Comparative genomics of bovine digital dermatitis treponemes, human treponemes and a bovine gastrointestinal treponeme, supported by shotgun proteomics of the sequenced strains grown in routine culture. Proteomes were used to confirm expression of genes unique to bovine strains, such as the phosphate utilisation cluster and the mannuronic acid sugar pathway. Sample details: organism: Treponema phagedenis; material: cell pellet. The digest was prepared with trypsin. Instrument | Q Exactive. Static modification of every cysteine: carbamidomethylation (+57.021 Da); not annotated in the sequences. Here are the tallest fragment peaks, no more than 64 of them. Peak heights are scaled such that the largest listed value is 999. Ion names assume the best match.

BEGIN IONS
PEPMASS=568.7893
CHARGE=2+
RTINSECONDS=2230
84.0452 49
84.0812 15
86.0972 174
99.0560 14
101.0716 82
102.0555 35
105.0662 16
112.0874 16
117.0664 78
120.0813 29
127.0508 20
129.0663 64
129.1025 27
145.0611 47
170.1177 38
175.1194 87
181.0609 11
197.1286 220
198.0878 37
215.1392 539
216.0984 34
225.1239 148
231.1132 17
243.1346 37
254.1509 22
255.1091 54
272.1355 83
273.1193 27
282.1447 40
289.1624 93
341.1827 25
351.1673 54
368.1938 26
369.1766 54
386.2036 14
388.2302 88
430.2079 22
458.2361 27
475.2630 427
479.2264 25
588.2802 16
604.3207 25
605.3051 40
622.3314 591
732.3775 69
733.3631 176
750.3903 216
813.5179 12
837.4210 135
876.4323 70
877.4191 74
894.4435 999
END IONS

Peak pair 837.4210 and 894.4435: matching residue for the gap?
Here the gap is 57.0225, a match for glycine (G) with its residue mass of 57.0215.

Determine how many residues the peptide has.
Peptide length = 10 residues.

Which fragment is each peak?
894.44 is y8, 622.33 is y5, 215.14 is a2, 475.26 is y4, 750.39 is y6, 733.36 is y6-NH3, 86.10 is imm(L/I), 225.12 is b2-H2O, 837.42 is y7, 289.16 is y2, 388.23 is y3, 175.12 is y1, 272.14 is y2-NH3, 101.07 is imm(Q), 117.07 is internal-GS-CO, 877.42 is y8-NH3, 876.43 is y8-H2O, 732.38 is y6-H2O, 255.11 is internal-GSQ-H2O, 369.18 is b4-H2O, 84.05 is imm(E-H2O), 145.06 is internal-GS, 282.14 is b3-H2O, 605.31 is y5-NH3, 198.09 is internal-SQ-H2O, 243.13 is b2, 102.06 is a1, 216.10 is internal-SQ, 120.08 is imm(F), 273.12 is internal-GSQ, 458.24 is y4-NH3, 604.32 is y5-H2O, 127.05 is internal-GS-H2O, 112.09 is imm(R-NH3), 386.20 is internal-IGSQ

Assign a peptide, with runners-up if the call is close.
EIGSQFSVNR
Match probability: 99%

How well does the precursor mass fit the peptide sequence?
Compared with the calculated m/z (568.7884), the error amounts to +1.6 ppm.

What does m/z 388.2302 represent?
That peak, m/z 388.2302, is y3: the last 3 residues (VNR), charge 1+.

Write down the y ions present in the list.
y1, y2, y3, y4, y5, y6, y7 and y8.

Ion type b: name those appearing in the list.
b2.